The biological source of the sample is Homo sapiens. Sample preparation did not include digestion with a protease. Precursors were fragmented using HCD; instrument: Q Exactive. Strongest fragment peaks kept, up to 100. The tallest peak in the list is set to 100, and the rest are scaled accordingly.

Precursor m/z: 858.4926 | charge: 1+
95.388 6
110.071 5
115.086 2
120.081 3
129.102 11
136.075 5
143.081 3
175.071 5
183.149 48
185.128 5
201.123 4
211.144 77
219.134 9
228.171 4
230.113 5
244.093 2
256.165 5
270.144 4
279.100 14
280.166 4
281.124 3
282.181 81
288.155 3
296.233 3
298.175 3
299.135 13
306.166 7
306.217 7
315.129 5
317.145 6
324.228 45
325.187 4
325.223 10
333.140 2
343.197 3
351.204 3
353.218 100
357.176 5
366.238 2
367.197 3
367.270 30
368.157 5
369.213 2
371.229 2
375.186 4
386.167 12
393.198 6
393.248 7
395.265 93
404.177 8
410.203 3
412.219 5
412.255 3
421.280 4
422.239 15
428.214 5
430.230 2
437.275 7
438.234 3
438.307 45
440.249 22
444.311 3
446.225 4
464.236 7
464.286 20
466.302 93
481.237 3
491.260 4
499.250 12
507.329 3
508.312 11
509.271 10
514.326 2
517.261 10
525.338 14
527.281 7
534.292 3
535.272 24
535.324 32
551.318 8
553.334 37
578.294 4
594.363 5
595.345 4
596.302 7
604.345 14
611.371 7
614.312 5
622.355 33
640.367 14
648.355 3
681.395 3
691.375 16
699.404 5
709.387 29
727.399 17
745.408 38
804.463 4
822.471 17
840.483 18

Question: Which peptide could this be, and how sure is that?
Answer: LPIAASSSL [99%]

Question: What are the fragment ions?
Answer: y2 219.134; y3 306.166; y4 393.198; y5 464.236; y6 535.272; y7 648.355; y8 745.408; b2 211.144; b3 324.228; b4 395.265; b5 466.302; b6 553.334; b7 640.367; b8 727.399; y2-H2O 201.123; y3-H2O 288.155; y4-H2O 375.186; y5-H2O 446.225; y6-H2O 517.261; b6-H2O 535.324; b7-H2O 622.355; b8-H2O 709.387; a2 183.149; a3 296.233; a4 367.270; a5 438.307; a6 525.338; a8 699.404; p-H2O 840.483; internal AA-CO 115.086; internal AA 143.081; internal SS 175.071; internal IA 185.128; internal AAS 230.113; internal IAA 256.165; internal PIA 282.181; internal AASS 317.145; internal ASSS 333.140; internal IAAS 343.197; internal PIAA 353.218; internal PIAAS 440.249; internal PIAASS 527.281

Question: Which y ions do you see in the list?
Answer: y2, y3, y4, y5, y6, y7 and y8.